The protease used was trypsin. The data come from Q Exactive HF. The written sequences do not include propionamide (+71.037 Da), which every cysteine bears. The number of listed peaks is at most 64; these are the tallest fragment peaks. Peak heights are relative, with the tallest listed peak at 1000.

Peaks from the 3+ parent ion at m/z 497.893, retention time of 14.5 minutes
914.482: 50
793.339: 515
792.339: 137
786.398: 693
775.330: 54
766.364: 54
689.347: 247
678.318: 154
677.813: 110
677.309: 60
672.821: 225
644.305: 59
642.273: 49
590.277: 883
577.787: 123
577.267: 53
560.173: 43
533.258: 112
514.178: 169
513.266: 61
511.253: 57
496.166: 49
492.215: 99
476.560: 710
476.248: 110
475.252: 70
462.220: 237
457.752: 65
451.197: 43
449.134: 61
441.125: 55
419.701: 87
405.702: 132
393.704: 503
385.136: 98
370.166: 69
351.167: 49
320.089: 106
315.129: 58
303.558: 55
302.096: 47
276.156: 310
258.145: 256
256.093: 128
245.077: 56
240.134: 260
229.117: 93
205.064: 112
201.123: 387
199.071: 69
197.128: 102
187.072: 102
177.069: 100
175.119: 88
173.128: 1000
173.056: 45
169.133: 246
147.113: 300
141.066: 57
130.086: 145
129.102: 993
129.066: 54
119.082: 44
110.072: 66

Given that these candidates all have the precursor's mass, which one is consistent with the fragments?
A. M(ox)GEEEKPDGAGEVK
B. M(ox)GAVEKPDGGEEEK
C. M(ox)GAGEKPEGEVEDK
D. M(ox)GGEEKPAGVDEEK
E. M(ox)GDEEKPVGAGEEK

Option E, M(ox)GDEEKPVGAGEEK. The counts of b and y ions that match are 4 for A, 5 for B, 4 for C, 5 for D and 14 for E.

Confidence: near certain, 99%
Marked peaks: y1 +K (147.113) | y2 +E (276.156) | y4 +GE (462.220) | y5 +A (533.258) | y6 +G (590.277) | y7 +V (689.347) | y8 +P (786.398) | y8 2+ (393.704) | y9 2+ +K (457.752) | y12 2+ +DEE (644.305) | y13 2+ +G (672.821) | b2 +M(ox)G (205.064) | b3 +D (320.089) | b4 +E (449.134) | y1-H2O (129.102) | y1-NH3 (130.086) | y2-H2O (258.145) | y10-H2O 2+ (513.266) | y11-H2O 2+ (577.787) | b2-CH4SO (141.066) | b3-CH4SO (256.093) | b4-CH4SO (385.136) | b5-CH4SO (514.178) | b6-CH4SO (642.273) | a2 (177.069) | prec-CH4SO 3+ (476.560) | prec-NH3 3+ (492.215) | internal GA (129.066) | internal PV-CO (169.133) | internal GD (173.056) | internal GE (187.072) | internal PV (197.128) | internal DE (245.077) | internal GDE (302.096) | internal GAGE (315.129) | internal PVGAGE (511.253)